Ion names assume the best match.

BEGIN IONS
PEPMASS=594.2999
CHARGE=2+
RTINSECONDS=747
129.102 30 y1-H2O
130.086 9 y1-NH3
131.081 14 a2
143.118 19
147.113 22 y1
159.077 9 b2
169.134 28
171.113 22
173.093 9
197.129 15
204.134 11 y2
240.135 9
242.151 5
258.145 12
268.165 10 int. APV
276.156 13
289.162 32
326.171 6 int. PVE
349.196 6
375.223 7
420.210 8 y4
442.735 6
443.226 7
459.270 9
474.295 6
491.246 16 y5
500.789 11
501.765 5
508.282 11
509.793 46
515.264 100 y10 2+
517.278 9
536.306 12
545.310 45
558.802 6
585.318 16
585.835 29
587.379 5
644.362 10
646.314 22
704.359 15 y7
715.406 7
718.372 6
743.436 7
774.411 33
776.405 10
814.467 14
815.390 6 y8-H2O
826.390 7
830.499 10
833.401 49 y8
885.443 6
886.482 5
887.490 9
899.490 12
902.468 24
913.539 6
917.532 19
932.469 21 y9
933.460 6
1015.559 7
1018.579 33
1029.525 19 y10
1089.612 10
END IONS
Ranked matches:
- SAPVENVATDGK - 0.99
Formula: C49H82N14O20 | Theoretical neutral mass: 1186.5830 Da | Precursor error: +1.9 ppm | Explained intensity: 34% | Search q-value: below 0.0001 | Observed mass: 1186.585 Da | Order not fixed by the main ion series: S1-A2, N6-V7, T9-D10
Probable co-eluting peptide: VATSDKIVVEK, 2+, precursor 594.85. Ions: b2 171.113, y2 276.156, y3 375.223, y4 474.295, y5 587.379, b8 814.467, y7 830.499, b9 913.539, y8 917.532, y9 1018.579, y10 1089.612

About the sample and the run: The study's record names Cellulophaga lytica and Pseudosulfitobacter pseudonitzschiae. Sample details: material: cells from agar colonies; medium: RMAR agar (1.2% agar). The digest was prepared with trypsin. Precursors were fragmented using HCD; instrument: Orbitrap Exploris 480.